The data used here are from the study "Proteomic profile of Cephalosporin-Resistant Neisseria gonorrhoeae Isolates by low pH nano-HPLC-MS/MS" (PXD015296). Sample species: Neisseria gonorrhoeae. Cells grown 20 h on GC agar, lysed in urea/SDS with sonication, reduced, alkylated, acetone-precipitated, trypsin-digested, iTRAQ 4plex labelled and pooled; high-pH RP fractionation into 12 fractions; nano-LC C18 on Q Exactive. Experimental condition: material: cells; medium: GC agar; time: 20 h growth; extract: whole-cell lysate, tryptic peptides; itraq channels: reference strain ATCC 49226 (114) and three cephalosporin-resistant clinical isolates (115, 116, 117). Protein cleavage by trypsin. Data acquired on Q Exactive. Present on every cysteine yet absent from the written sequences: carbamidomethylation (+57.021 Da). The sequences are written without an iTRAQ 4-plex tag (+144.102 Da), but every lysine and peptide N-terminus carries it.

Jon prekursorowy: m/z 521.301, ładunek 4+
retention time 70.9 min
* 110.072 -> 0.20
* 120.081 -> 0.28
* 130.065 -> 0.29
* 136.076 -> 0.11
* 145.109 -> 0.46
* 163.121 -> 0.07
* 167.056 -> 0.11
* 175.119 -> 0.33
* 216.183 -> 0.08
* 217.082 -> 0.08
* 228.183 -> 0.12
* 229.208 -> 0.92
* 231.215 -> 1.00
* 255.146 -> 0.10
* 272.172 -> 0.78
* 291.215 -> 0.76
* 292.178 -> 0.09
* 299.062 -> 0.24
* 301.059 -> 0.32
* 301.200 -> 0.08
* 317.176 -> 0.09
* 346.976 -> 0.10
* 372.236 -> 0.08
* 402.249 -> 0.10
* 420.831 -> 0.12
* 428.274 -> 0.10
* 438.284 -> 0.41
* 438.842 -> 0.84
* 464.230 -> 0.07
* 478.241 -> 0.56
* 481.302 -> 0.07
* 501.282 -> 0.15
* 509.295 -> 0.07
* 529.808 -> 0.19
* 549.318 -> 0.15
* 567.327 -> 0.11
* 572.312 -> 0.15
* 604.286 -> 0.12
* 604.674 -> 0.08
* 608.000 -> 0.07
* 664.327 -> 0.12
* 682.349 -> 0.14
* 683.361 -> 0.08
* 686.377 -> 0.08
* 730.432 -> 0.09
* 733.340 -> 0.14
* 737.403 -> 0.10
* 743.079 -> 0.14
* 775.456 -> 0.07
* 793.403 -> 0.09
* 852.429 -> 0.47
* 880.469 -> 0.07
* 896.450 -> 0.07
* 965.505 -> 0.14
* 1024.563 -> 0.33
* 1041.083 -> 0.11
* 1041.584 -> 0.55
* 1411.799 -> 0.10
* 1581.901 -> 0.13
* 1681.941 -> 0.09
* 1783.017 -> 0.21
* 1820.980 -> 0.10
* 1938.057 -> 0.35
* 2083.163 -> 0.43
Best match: VQEAVKDFFGKEPR
Assignment confidence: high
Runners-up: none
Calculated monoisotopic mass: 2081.1635 Da
Bond coverage: 9 of 13
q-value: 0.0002
From protein: Chaperone protein DnaK (dnaK, Q5F6W5)
Precursor neutral mass: 2081.175 Da
Order not shown by the fragments: V1-Q2, K6-D7, G10-K11
Marked peaks:
y2 272.172
b7-NH3 1041.584
cleaved tag 145.109
y1 175.119
y7 1024.563
Imm-F 120.081
b7++ 529.808
b3 501.282
b4 572.312
y11 1581.901
y2-NH3 255.146
y9 1411.799
y13-H2O 1820.980
y5 730.432
b11 1681.941
b2 372.236
a1 216.183